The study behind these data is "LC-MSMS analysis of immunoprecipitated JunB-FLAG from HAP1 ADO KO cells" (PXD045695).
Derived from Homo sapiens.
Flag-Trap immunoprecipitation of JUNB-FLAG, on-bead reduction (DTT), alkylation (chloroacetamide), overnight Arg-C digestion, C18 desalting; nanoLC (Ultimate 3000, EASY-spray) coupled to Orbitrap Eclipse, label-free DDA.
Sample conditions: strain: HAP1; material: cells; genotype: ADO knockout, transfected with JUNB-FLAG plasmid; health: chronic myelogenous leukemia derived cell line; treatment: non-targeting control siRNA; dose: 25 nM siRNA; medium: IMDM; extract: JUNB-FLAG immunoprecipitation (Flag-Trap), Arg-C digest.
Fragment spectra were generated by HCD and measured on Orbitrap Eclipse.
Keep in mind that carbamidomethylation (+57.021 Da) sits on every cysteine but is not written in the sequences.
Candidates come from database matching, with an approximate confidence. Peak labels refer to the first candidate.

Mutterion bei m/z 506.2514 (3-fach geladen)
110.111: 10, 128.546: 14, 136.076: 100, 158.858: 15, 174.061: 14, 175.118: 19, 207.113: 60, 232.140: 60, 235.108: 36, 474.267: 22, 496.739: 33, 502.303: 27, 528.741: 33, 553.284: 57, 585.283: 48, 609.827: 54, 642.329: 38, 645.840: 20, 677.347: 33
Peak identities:
mz,ion
175.118,y1 +R
232.140,y2 +G
528.741,y8^2+
585.283,y9^2+ +L
677.347,y11^2+ +AI
235.108,b2 +YA
496.739,y8-64^2+
553.284,y9-64^2+
207.113,a2
136.076,immonium Y
First choice: YAILM(+15.99)QMRFDGR (60%); or YAILMQM(+15.99)RFDGR (40%)
Protein match: U8 snoRNA-decapping enzyme (NUDT16, Q96DE0)
Position in protein: 43-54
Observed mass: 1515.732 Da